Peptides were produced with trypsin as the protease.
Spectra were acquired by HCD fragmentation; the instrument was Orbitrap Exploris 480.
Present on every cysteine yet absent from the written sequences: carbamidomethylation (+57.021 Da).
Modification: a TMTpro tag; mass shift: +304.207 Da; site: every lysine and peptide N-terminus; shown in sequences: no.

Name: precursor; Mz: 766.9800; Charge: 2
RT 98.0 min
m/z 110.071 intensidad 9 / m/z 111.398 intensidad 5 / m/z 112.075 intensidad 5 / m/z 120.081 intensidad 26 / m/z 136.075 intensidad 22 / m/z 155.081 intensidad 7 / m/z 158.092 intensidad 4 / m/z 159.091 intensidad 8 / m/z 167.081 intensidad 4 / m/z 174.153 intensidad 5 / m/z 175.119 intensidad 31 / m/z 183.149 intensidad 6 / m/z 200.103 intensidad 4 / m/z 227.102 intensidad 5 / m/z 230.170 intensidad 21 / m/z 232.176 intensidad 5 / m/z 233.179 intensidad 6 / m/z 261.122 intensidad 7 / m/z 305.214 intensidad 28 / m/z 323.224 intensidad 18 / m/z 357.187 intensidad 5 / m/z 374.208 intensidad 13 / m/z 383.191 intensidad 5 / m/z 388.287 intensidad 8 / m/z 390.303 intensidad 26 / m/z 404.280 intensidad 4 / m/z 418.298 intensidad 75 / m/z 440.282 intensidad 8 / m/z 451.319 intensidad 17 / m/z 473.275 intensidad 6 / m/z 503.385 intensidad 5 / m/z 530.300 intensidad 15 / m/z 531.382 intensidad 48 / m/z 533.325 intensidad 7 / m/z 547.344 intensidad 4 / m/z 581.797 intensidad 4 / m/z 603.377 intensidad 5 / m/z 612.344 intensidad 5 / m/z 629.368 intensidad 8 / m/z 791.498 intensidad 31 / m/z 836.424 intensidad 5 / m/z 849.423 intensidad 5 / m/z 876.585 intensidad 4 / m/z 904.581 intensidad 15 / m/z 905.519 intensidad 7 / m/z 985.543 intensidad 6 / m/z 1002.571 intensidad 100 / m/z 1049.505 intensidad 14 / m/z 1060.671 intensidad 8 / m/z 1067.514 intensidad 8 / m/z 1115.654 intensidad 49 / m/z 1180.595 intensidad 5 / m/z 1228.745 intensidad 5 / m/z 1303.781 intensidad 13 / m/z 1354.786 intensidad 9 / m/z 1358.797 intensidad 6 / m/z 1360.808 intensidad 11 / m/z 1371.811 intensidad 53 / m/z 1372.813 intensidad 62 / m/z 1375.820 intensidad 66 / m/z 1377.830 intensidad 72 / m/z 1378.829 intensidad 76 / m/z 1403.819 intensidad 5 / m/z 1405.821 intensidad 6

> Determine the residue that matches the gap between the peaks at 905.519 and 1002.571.
The gap amounts to 97.052; the matching residue is proline (P) at residue mass 97.053.

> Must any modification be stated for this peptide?
No modifications to list.

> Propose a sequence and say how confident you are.
LLPYIVGVAQR, probability 0.99

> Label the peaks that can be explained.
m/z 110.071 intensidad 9 ? / m/z 111.398 intensidad 5 ? / m/z 112.075 intensidad 5 ? / m/z 120.081 intensidad 26 ? / m/z 136.075 intensidad 22 Y immonium / m/z 155.081 intensidad 7 ? / m/z 158.092 intensidad 4 y1-NH3+ / m/z 159.091 intensidad 8 ? / m/z 167.081 intensidad 4 ? / m/z 174.153 intensidad 5 ? / m/z 175.119 intensidad 31 y1+ / m/z 183.149 intensidad 6 ? / m/z 200.103 intensidad 4 internal AQ / m/z 227.102 intensidad 5 ? / m/z 230.170 intensidad 21 ? / m/z 232.176 intensidad 5 ? / m/z 233.179 intensidad 6 ? / m/z 261.122 intensidad 7 internal PY / m/z 305.214 intensidad 28 tag ion / m/z 323.224 intensidad 18 ? / m/z 357.187 intensidad 5 y3-NH3+ / m/z 374.208 intensidad 13 internal LPY / m/z 383.191 intensidad 5 ? / m/z 388.287 intensidad 8 ? / m/z 390.303 intensidad 26 a1+ / m/z 404.280 intensidad 4 ? / m/z 418.298 intensidad 75 b1+ / m/z 440.282 intensidad 8 ? / m/z 451.319 intensidad 17 ? / m/z 473.275 intensidad 6 internal PYIV / m/z 503.385 intensidad 5 a2+ / m/z 530.300 intensidad 15 y5+ / m/z 531.382 intensidad 48 b2+ / m/z 533.325 intensidad 7 ? / m/z 547.344 intensidad 4 ? / m/z 581.797 intensidad 4 ? / m/z 603.377 intensidad 5 ? / m/z 612.344 intensidad 5 y6-NH3+ / m/z 629.368 intensidad 8 y6+ / m/z 791.498 intensidad 31 b4+ / m/z 836.424 intensidad 5 ? / m/z 849.423 intensidad 5 ? / m/z 876.585 intensidad 4 a5+ / m/z 904.581 intensidad 15 b5+ / m/z 905.519 intensidad 7 y8+ / m/z 985.543 intensidad 6 y9-NH3+ / m/z 1002.571 intensidad 100 y9+ / m/z 1049.505 intensidad 14 ? / m/z 1060.671 intensidad 8 b7+ / m/z 1067.514 intensidad 8 ? / m/z 1115.654 intensidad 49 y10+ / m/z 1180.595 intensidad 5 ? / m/z 1228.745 intensidad 5 ? / m/z 1303.781 intensidad 13 ? / m/z 1354.786 intensidad 9 ? / m/z 1358.797 intensidad 6 ? / m/z 1360.808 intensidad 11 ? / m/z 1371.811 intensidad 53 ? / m/z 1372.813 intensidad 62 ? / m/z 1375.820 intensidad 66 ? / m/z 1377.830 intensidad 72 ? / m/z 1378.829 intensidad 76 ? / m/z 1403.819 intensidad 5 ? / m/z 1405.821 intensidad 6 ?

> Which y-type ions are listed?
y1, y5, y6, y8, y9 and y10.

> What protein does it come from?
Collagen alpha-3(VI) chain (COL6A3, P12111), residues 415 to 425.

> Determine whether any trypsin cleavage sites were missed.
Missed sites: 0.